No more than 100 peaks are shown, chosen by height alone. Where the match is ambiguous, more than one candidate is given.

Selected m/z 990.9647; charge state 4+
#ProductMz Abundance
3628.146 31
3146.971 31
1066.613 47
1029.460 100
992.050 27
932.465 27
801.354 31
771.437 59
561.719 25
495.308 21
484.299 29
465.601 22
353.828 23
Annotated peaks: 801.354 (y7), 1029.460 (y9)
Candidate peptides:
1. C[Carbamidomethyl]HIDDTSLYSNELWQLPGKEVFIWPMEGC[Carbamidomethyl]PKPN | 60%
2. another sequence or form | 40%

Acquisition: Source species: Nitrososphaera viennensis EN76. Proteolytic enzyme: trypsin. The peptides were measured on Q Exactive Plus. Fragments with a clear isotope pattern were recalculated as singly charged ions.